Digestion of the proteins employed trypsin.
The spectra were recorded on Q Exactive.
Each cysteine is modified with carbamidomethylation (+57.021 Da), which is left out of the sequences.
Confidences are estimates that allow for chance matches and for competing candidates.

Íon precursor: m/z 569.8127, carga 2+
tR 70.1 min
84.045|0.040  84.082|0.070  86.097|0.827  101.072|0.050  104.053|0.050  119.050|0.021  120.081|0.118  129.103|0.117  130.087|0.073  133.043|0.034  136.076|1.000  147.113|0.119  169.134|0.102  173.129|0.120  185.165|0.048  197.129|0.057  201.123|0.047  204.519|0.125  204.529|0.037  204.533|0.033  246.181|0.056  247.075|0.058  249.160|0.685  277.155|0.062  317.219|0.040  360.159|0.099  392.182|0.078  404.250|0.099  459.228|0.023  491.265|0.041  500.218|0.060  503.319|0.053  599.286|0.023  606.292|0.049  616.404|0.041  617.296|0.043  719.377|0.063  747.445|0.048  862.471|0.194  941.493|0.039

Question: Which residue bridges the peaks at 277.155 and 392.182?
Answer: A gap of 115.027 fits aspartate (D), residue mass 115.027.

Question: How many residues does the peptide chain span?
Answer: 10 residues long.

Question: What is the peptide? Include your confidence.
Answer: YIDMIVSAVK - firm

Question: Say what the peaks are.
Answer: 84.082 = imm(K-NH3) | 86.097 = imm(L/I) | 104.053 = imm(M) | 129.103 = y1-H2O | 130.087 = y1-NH3 | 136.076 = imm(Y) | 147.113 = y1 | 246.181 = y2 | 247.075 = internal-DM | 249.160 = a2 | 277.155 = b2 | 317.219 = y3 | 360.159 = internal-IDM | 392.182 = b3 | 404.250 = y4 | 459.228 = internal-DMIV | 503.319 = y5 | 616.404 = y6 | 747.445 = y7 | 862.471 = y8

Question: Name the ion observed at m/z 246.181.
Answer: You are looking at y2 at m/z 246.181, which corresponds to the last 2 residues (VK), charge 1+.

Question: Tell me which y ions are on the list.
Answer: y1, y2, y3, y4, y5, y6, y7 and y8.

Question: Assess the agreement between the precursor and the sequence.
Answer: Since the calculated m/z is 569.8125, the error works out to +0.4 ppm.

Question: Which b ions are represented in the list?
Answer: b2 and b3.